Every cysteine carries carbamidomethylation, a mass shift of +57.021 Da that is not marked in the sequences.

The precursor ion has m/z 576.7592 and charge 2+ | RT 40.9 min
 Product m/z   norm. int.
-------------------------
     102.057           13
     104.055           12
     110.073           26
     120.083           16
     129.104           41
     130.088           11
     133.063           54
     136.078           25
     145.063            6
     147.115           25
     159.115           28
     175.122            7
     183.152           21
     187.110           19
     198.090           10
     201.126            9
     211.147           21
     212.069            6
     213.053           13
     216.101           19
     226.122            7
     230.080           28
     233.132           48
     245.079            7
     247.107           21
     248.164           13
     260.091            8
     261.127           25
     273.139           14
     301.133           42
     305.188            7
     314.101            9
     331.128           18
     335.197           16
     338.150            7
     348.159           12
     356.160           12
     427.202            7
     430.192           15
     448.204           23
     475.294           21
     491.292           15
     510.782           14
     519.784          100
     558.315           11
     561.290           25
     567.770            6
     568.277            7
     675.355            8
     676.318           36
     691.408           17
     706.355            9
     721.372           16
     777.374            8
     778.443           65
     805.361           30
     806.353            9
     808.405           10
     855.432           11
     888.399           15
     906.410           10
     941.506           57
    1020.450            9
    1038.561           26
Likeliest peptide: HYFLDETNN [almost certain]
Modifications: none | Calculated mass: 1151.4884 Da | Bond coverage: 7 of 8 | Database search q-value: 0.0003 | Species: Carnobacterium maltaromaticum | Order not shown by the fragments: H1-Y2
Peaks accounted for: 133.063 -> y1; 301.133 -> b2; 676.318 -> b5; 805.361 -> b6; 230.080 -> y2-NH3; 110.073 -> Imm-H; 561.290 -> b4; 136.078 -> Imm-Y; 448.204 -> b3; 247.107 -> y2; 331.128 -> y3-NH3; 120.083 -> Imm-F; 888.399 -> b7-H2O; 430.192 -> b3-H2O; 273.139 -> a2; 102.057 -> Imm-E; 348.159 -> y3; 906.410 -> b7; 1020.450 -> b8

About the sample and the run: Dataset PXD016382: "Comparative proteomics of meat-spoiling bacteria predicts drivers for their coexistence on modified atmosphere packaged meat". Sample details: material: bacterial cells; medium: meat simulation medium; time: exponential growth phase. For digestion, trypsin was used. Instrument used: Q Exactive HF-X. Fragmentation used: HCD.